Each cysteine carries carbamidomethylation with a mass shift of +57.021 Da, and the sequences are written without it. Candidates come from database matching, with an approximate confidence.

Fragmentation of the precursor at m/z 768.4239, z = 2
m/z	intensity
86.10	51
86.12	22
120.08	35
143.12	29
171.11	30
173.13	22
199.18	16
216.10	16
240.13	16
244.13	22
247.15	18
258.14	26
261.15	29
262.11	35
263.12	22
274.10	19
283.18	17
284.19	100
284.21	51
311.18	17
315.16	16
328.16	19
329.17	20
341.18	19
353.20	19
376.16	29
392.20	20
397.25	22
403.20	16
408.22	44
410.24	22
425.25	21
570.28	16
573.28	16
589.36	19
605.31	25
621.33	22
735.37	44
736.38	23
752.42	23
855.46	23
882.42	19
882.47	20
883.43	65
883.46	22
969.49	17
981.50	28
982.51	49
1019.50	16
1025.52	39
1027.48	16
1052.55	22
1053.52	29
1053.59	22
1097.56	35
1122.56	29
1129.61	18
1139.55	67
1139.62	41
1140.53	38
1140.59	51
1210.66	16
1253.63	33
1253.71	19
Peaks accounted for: 284.19 b3, 735.37 y6, 408.22 y3, 120.08 imm. F, 171.11 b2, 376.16 int. FNN, 261.15 y2, 1122.56 y10-NH3, 981.50 y8, 258.14 int. SAV, 621.33 y5, 244.13 y2-NH3, 1052.55 y9, 328.16 int. NNV
Likeliest peptide: GLLLSAVFNNVFNK
ID confidence: 99%
Intensity explained: 27% | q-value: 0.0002 | Residues whose order the peaks leave open: G1-L2, L4-S5, V7-F8, N10-V11, N13-K14

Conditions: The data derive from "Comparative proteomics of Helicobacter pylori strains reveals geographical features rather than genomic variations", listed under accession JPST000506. Conditions of this sample: organism: Helicobacter pylori. For digestion, trypsin was used.